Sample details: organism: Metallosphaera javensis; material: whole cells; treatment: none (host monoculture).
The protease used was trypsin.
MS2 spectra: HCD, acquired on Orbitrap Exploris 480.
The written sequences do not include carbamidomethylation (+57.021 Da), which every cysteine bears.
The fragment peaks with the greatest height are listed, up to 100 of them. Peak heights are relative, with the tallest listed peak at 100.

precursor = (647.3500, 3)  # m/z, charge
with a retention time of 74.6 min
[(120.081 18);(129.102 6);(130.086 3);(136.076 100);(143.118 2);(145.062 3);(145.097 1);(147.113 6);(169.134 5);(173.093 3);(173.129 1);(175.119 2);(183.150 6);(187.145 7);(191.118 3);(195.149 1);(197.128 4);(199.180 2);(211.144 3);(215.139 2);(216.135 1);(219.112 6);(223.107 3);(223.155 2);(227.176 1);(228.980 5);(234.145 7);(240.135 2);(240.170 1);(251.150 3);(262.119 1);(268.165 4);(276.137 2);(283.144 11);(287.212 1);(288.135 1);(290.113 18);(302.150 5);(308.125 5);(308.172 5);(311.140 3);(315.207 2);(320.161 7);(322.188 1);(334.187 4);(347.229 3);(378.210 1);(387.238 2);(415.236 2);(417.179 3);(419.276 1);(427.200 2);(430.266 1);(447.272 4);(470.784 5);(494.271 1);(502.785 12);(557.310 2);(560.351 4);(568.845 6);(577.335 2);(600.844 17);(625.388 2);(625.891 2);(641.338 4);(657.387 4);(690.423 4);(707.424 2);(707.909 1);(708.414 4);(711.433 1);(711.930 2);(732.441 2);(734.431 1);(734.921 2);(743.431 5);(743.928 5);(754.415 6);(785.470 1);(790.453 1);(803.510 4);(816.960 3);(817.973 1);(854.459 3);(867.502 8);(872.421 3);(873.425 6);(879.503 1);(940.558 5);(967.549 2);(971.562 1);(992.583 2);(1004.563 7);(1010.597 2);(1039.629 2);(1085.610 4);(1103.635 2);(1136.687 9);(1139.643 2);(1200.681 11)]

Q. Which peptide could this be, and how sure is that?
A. GSYFATLPVHLIFM[Oxidation]LSK
Estimated confidence: 99%

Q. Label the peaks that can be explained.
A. immonium F 120.081; y1-H2O 129.102; y1-NH3 130.086; immonium Y 136.076; b2 145.062; int(AT-CO) 145.097; y1 147.113; int(PV-CO) 169.134; int(AT) 173.093; int(LP-CO) 183.150; int(TL-CO) 187.145; int(FA-CO) 191.118; int(PV) 197.128; int(LI-CO) 199.180; int(LP) 211.144; int(TL) 215.139; y2-H2O 216.135; int(FA) 219.112; int(HL-CO) 223.155; int(LI) 227.176; y2 234.145; int(HL) 251.150; int(YF-CO) 283.144; b3-H2O 290.113; int(FAT-H2O) 302.150; b3 308.125; int(YF) 311.140; int(FAT) 320.161; int(PVH) 334.187; y3 347.229; y4-CH4SO 430.266; int(LPVH) 447.272; y8-CH4SO 2+ 470.784; y4 494.271; y8 2+ 502.785; y10-CH4SO 2+ 568.845; y5-CH4SO 577.335; y10 2+ 600.844; y11-CH4SO 2+ 625.388; y11-CH4SO 2+ 13C 625.891; y5 641.338; y11 2+ 657.387; y6-CH4SO 690.423; int(PVHLIF) 707.424; y12 2+ 707.909; y13-CH4SO 2+ 711.433; y13-CH4SO 2+ 13C 711.930; y13-H2O 2+ 734.431; y13-NH3 2+ 734.921; y13 2+ 743.431; y13 2+ 13C 743.928; y6 754.415; y14 2+ 816.960; y7 867.502; y8-CH4SO 940.558; y8 1004.563; y9-CH4SO 1039.629; y9-H2O 1085.610; y9 1103.635; y10-CH4SO 1136.687; y10 1200.681